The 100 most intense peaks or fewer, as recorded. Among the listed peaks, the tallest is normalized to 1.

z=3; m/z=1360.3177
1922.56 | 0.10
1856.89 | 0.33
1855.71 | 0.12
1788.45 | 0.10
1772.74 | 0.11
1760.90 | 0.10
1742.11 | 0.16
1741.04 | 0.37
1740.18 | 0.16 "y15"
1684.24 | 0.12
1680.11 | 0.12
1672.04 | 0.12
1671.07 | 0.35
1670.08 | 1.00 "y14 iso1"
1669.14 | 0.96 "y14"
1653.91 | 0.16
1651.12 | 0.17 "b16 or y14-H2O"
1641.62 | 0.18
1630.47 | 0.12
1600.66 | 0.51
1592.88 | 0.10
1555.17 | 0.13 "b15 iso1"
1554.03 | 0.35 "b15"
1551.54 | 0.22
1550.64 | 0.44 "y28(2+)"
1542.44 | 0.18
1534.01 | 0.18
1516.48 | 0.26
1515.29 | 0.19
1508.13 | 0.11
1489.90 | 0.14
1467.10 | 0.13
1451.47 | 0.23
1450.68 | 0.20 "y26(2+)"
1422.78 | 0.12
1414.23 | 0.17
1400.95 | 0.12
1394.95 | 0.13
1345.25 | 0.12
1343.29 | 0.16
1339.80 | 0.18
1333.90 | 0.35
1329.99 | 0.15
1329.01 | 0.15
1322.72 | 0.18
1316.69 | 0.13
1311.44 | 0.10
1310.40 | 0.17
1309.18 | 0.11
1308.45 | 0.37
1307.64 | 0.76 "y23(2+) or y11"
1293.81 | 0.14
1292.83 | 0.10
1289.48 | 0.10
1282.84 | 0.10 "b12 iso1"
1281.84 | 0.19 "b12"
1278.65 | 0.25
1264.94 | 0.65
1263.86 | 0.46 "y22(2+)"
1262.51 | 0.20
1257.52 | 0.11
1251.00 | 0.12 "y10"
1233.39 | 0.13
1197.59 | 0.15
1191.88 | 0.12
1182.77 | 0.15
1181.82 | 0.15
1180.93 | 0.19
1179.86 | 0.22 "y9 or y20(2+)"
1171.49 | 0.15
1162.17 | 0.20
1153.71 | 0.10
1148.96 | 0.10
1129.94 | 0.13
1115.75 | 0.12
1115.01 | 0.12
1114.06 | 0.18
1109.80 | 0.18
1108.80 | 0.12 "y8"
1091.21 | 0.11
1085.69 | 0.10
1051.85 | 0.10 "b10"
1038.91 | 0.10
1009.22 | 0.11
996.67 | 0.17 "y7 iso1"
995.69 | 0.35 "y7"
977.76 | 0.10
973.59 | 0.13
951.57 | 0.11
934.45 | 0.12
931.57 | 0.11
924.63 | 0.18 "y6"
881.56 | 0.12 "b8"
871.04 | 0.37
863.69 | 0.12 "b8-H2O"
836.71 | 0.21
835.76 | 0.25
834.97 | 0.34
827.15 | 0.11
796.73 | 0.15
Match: GAM[Oxidation]EYTIVVAETANSPATLQYLAPYTGAALAEYFM[Oxidation]YR (prob. 90%)
Modified residues: oxidation on M3 and oxidation on M35
Calculated mass: 4077.9380 Da
Precursor error: -1.7 ppm
Bond coverage: 12 of 36
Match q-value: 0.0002
From protein: ATP synthase subunit alpha (atpA, C7B2E9)
Residues: 217-253
Protein's organism: Selaginella moellendorffii
Observed mass: 4077.931 Da
Residues the ladder does not order: G1-V8, A13-S15, P16-L22, P24-G27, E32-R37

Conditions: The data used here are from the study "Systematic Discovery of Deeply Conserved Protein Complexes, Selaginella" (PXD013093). Sampled organism(s): Selaginella moellendorffii. Sample conditions: run type: fraction series; material: green tissue; extract: native protein extract, size exclusion chromatography; fraction: SEC fraction 12. The proteins were cleaved with trypsin. Mass spectrometer: Orbitrap Fusion Lumos. Expect fragment mass errors of up to 0.5 m/z.